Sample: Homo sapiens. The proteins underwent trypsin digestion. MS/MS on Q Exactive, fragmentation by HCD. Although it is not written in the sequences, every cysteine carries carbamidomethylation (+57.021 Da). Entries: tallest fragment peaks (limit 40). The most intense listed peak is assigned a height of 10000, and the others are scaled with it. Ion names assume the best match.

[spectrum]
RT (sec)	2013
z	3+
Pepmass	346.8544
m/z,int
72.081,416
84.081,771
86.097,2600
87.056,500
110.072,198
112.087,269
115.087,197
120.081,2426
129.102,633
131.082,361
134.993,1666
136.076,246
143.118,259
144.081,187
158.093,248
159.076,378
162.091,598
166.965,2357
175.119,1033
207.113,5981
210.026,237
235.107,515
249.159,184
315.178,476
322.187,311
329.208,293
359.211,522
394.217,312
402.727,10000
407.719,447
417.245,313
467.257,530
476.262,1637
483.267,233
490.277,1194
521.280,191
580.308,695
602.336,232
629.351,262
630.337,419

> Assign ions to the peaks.
- immonium R-NH3, 112.087
- immonium F, 120.081
- int. SA-CO, 131.082
- y1-NH3, 158.093
- int. SA, 159.076
- y1, 175.119
- a2, 207.113
- b2, 235.107
- y5-NH3 2+, 315.178
- y2, 322.187
- y6 2+, 359.211
- y7-NH3 2+, 394.217
- y7 2+, 402.727
- y8-H2O 2+, 467.257
- y8 2+, 476.262
- y4, 490.277
- y5-NH3, 629.351

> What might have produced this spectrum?
1. SFSARPAFR (high, 99%)

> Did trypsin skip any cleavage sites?
No.

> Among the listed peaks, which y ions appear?
y1, y2, y4, y6, y7 and y8.

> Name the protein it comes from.
Zinc finger protein 791 (ZNF791, Q3KP31), residues 336 to 344.

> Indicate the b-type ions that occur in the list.
b2.